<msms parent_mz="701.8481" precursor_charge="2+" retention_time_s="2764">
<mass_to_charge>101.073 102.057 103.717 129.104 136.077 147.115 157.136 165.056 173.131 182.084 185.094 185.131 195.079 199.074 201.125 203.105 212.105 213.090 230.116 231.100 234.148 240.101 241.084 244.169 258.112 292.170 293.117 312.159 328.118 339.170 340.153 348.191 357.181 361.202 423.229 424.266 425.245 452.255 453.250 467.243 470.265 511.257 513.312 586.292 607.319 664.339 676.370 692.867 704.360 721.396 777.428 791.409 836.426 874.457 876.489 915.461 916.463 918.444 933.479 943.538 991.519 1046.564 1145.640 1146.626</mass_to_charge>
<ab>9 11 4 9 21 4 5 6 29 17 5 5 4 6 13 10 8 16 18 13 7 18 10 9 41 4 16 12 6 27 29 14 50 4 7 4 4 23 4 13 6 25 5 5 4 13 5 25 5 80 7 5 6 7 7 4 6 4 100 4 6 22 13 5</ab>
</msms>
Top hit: SLYKDGLVDTEY
Certainty: confident, 99%
PTMs: none; Chemical formula: C63H95N13O23; Precursor mass error: +10.9 ppm; Share of listed intensity explained: 19%; Backbone bonds with an ion: 7 of 11; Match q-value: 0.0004; Observed mass: 1401.682 Da; Order taken from the database: S1-L2, Y3-D5, T10-E11
Assigned peaks: 102.057 = immonium E, 136.077 = immonium Y, 173.131 = a2, 182.084 = y1, 201.125 = b2, 293.117 = y2-H2O, 511.257 = y9-H2O^2, 607.319 = b5, 664.339 = b6, 777.428 = b7, 876.489 = b8, 991.519 = b9
Probably co-isolated: QEVLPDPIYNSK, 2+, precursor 701.88. Ions: 147.115 = y1, 234.148 = y2, 258.112 = b2, 348.191 = y3, 357.181 = b3, 470.265 = b4, 721.396 = y6, 836.426 = y7, 933.479 = y8, 1046.564 = y9, 1145.640 = y10

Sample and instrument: Recorded for this sample: material: bacterial cells; medium: meat simulation medium; time: exponential growth phase. Proteins were subjected to digestion with trypsin. For these measurements the instrument was Q Exactive HF-X and fragmentation was done by HCD.